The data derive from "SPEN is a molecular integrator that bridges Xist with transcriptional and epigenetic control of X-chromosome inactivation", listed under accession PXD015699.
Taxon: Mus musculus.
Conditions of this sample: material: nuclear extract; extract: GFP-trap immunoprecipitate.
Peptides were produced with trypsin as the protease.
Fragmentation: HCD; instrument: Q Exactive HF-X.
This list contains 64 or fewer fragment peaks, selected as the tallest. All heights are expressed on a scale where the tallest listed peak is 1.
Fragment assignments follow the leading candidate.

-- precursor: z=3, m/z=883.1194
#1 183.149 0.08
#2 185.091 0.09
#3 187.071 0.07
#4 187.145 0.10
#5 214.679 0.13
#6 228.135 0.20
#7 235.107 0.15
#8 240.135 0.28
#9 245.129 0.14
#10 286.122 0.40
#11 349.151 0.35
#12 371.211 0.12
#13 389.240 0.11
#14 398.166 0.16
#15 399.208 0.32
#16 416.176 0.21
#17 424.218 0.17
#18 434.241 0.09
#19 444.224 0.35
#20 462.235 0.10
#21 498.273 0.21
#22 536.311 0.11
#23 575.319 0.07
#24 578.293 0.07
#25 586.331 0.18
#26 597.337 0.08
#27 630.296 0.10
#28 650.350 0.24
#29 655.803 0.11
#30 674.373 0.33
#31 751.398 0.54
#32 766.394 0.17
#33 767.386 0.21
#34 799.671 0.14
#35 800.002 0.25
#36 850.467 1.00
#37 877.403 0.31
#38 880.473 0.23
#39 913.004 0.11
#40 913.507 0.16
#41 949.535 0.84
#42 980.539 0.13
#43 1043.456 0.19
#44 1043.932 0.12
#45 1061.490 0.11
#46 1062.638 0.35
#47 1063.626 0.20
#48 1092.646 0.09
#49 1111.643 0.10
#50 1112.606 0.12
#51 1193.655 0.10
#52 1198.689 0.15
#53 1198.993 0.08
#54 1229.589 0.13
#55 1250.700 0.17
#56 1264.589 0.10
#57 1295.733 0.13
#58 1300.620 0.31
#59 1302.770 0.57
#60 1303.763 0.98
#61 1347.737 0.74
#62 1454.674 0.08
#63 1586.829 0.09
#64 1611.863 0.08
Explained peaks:
ion	m/z
y3 +LEK	389.24
y4 +F	536.31
y5 +N	650.35
y6 +T	751.40
y7 +V	850.47
y8 +V	949.54
y9 +L	1062.64
y10 +M	1193.66
y10++	597.34
y11 +G	1250.70
y12 +P	1347.74
y12++	674.37
b9	877.40
b11 +PS	1061.49
b13 +PA	1229.59
b14 +A	1300.62
b16 +PG	1454.67
b5-H2O	416.18
int. PS	185.09
int. PAA	240.14
int. PF	245.13
int. PGM	286.12
int. PGML	399.21
int. PSPAA	424.22
int. PFAQ	444.22
int. VTNF	462.24
int. PGMLV	498.27
Interpretation: SGTSTPFAQPSPAAPGMLVVTNFLEK (firm)
Modified residues: none
Molecular formula: C119H187N29O37S
Precursor error: +0.0 ppm
Share of listed intensity explained: 55%
Bonds covered: 13 of 25
Measured neutral mass: 2646.336 Da
Residues the ladder does not order: S1-Q9, P10-S11, P12-A13, L24-K26